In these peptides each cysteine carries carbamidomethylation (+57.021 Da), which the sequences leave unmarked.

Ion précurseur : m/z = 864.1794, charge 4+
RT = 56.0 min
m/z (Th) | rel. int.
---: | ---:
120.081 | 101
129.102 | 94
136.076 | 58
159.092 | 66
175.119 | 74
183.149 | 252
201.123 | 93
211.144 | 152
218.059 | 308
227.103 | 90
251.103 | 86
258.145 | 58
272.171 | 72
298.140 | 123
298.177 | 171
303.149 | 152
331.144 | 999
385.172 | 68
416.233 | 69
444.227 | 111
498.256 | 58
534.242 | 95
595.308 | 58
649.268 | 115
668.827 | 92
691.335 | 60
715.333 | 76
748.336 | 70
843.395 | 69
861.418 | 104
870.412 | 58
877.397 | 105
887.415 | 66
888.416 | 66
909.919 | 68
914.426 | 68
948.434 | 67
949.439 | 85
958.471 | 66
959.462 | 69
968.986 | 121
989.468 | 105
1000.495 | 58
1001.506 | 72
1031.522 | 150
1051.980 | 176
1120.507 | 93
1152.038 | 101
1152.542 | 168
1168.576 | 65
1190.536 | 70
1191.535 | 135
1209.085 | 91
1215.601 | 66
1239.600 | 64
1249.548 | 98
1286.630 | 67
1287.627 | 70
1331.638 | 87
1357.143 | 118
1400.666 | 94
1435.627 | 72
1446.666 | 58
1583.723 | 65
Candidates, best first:
* CGLLPISPEALSLGEVAYHDYHGILVDEEEK (confidence 99%)
Mods: only the fixed ones | Calculated monoisotopic mass: 3452.6810 Da | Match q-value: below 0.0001 | Protein match: Alpha-adducin (ADD1, P35611)
Identified fragments: 129.102 y1-18; 136.076 immonium Y; 183.149 int LP-28; 201.123 int IS; 211.144 int LP; 218.059 b2; 227.103 int PE; 258.145 y2-18; 298.140 int PEA; 298.177 int PIS; 303.149 a3; 331.144 b3; 385.172 int SPEA; 416.233 a4; 444.227 b4; 498.256 int PEALS; 534.242 y4; 595.308 int PISPEA; 649.268 y5; 715.333 y12-17^2+; 748.336 y6; 843.395 y7-18; 861.418 y7; 1031.522 y9; 1051.980 y18^2+; 1152.038 y20^2+; 1152.542 y20^2+ 13C; 1168.576 y10; 1331.638 y11; 1357.143 y24^2+; 1400.666 y25^2+; 1446.666 y12; 1583.723 y13
Likely interfering peptide: ERESLNASIVDAINQAADCWGIR [z=3] - 175.119 y1; 691.335 y5; 877.397 y7; 887.415 b8; 948.434 y8; 1190.536 y10

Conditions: The sample was taken from Homo sapiens. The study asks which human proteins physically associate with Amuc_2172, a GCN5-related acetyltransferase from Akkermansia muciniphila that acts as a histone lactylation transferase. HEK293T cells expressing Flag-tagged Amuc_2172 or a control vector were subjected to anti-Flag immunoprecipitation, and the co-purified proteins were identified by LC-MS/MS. Sample details: strain: HEK293T; material: cells; genotype: overexpression of Flag-tagged Amuc_2172; treatment: bait: Flag-Amuc_2172; extract: anti-Flag immunoprecipitation. Proteins were digested with trypsin. The mass spectrometer used was Orbitrap Fusion Lumos, with HCD as the fragmentation method.